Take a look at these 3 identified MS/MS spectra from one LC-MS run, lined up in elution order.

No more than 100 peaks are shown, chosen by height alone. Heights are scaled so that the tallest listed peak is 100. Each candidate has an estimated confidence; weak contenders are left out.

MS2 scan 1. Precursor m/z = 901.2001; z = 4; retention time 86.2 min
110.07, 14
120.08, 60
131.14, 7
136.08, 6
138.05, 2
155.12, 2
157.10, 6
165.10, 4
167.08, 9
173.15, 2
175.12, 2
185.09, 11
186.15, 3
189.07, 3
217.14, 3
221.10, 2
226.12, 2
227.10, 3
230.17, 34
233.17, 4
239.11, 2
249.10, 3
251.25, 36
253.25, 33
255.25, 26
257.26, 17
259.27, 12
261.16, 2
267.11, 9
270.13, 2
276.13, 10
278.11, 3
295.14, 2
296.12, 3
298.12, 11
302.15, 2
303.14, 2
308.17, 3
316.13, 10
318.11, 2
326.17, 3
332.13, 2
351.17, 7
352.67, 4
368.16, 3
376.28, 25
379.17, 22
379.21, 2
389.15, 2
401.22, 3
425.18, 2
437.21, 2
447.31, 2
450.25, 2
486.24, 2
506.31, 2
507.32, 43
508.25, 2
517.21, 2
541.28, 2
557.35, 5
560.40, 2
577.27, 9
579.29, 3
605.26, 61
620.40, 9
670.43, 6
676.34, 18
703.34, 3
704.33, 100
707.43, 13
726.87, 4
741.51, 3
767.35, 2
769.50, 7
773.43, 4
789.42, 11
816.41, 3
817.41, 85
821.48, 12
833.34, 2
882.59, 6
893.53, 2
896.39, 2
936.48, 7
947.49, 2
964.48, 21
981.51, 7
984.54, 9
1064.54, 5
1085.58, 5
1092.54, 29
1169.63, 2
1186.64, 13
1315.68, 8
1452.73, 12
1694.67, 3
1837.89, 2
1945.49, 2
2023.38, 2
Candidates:
1. [+229.1629]-C[+45.9877]PEVLFQPSMIGMEAAGIHETTYNSIMK[+229.1629] [good]
Peak assignments:
* 376.28 = y1
* 507.32 = y2
* 620.40 = y3
* 707.43 = y4
* 821.48 = y5
* 984.54 = y6
* 1085.58 = y7
* 1186.64 = y8
* 1315.68 = y9
* 1452.73 = y10
* 726.87 = y10 2+
* 379.17 = b1
* 605.26 = b3
* 704.33 = b4
* 817.41 = b5
* 964.48 = b6
* 1092.54 = b7
* 351.17 = a1
* 577.27 = a3
* 676.34 = a4
* 789.42 = a5
* 1064.54 = a7
* 157.10 = int. PS-CO
* 167.08 = int. PS-H2O
* 185.09 = int. PS
* 189.07 = int. GM
* 226.12 = int. QP
* 227.10 = int. PE
* 233.17 = int. LF-CO
* 239.11 = int. HE-CO
* 249.10 = int. HE-H2O
* 261.16 = int. LF
* 267.11 = int. HE
* 276.13 = int. FQ
* 278.11 = int. YN
* 298.12 = int. PSM-H2O
* 302.15 = int. MIG
* 308.17 = int. GIH
* 316.13 = int. PSM
* 318.11 = int. GME
* 326.17 = int. PEV
* 332.13 = int. MEA
* 368.16 = int. HET
* 379.21 = int. AGIH
* 389.15 = int. GMEA
* 437.21 = int. GIHE
* 486.24 = int. PSMIG
* 110.07 = immonium H
* 120.08 = immonium F
* 136.08 = immonium Y
* 230.17 = intact tag
* 131.14 = reporter

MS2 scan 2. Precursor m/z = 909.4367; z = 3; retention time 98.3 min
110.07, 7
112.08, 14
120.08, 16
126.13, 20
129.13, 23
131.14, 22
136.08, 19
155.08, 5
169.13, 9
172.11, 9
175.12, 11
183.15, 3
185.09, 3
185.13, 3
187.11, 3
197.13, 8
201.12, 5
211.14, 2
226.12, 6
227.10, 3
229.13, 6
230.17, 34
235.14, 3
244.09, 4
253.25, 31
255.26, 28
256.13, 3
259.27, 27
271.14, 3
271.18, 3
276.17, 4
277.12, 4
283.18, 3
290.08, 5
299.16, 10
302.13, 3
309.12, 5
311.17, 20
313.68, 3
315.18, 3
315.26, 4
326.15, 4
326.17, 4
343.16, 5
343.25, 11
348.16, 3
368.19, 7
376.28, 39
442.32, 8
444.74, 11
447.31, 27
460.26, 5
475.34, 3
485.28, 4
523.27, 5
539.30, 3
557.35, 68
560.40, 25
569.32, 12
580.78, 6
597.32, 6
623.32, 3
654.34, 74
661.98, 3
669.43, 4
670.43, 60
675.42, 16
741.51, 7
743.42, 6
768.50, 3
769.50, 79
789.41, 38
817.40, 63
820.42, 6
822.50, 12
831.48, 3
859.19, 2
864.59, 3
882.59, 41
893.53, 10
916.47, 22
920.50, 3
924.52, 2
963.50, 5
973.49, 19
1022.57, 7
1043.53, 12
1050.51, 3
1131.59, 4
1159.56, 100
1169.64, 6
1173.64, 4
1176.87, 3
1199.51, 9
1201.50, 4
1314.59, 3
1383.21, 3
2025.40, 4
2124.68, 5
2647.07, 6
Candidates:
1. [+229.1629]-ETHGYVGADLAALC[+45.9877]TEAALQC[+45.9877]IR [good]
Peak assignments:
* 175.12 = y1
* 820.42 = y7
* 1050.51 = y9
* 1199.51 = y10
* 460.26 = b2
* 597.32 = b3
* 299.16 = b3 2+
* 654.34 = b4
* 817.40 = b5
* 916.47 = b6
* 973.49 = b7
* 1159.56 = b9
* 271.18 = y2-NH3
* 569.32 = a3
* 789.41 = a5
* 244.09 = int. GAD
* 302.13 = int. TEA
* 343.16 = int. VGAD
* 110.07 = immonium H
* 136.08 = immonium Y
* 230.17 = intact tag
* 126.13 = reporter
* 129.13 = reporter
* 131.14 = reporter

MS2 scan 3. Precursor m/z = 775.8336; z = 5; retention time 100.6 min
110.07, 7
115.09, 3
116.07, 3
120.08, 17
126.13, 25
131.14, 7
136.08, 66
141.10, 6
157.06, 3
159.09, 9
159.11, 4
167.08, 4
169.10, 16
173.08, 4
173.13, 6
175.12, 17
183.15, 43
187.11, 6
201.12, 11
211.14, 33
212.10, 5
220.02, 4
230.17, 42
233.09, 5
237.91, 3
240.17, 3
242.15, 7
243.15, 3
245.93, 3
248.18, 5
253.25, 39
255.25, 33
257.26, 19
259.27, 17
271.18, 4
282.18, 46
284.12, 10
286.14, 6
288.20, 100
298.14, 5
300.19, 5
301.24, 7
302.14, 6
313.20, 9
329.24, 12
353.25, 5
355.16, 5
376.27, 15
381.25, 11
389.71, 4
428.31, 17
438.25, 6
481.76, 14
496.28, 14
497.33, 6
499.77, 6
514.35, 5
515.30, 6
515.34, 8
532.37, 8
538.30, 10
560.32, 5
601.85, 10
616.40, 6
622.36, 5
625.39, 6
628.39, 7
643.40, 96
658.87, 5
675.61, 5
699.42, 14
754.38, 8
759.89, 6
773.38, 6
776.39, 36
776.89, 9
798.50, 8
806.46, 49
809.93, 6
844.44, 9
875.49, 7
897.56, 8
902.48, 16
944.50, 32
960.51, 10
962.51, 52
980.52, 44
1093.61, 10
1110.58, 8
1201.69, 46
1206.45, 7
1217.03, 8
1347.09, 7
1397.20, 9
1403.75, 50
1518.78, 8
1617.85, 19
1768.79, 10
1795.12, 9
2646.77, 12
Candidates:
1. (tmt)-VVSQYSSLLAPIAVDSVLSVVDSDK(tmt)PNMVDLR [firm]
Matched intensity: 65% | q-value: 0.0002 | Protein match: T-complex protein 1 subunit delta (KIW84_070236, A0A9D4VFP7) | Location: 165-196
Peak assignments:
* 175.12 = y1
* 288.20 = y2
* 844.44 = y7
* 1201.69 = y8
* 658.87 = y9 2+
* 1403.75 = y10
* 1518.78 = y11
* 759.89 = y11 2+
* 1617.85 = y12
* 902.48 = y14 2+
* 329.24 = b1
* 428.31 = b2
* 515.34 = b3
* 643.40 = b4
* 806.46 = b5
* 980.52 = b7
* 1093.61 = b8
* 271.18 = y2-NH3
* 497.33 = b3-H2O
* 625.39 = b4-H2O
* 875.49 = b6-H2O
* 962.51 = b7-H2O
* 301.24 = a1
* 141.10 = int. AP-CO
* 159.11 = int. VS-CO
* 169.10 = int. AP
* 173.13 = int. SL-CO
* 183.15 = int. PI-CO
* 187.11 = int. VS
* 201.12 = int. SL
* 211.14 = int. PI
* 212.10 = int. PN
* 282.18 = int. LAP
* 284.12 = int. VDS-H2O
* 286.14 = int. AVD
* 300.19 = int. SVL
* 302.14 = int. VDS
* 381.25 = int. PIAV
* 496.28 = int. PIAVD
* 560.32 = int. SDK(tmt)
* 136.08 = immonium Y
* 230.17 = intact tag
* 126.13 = reporter
* 131.14 = reporter

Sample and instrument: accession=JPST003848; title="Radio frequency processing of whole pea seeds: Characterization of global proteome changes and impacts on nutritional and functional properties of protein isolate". The sample was obtained from Lathyrus oleraceus subsp. oleraceus. The sample: material: seed protein isolate. Protease used: trypsin. Note that the instrument was Q Exactive.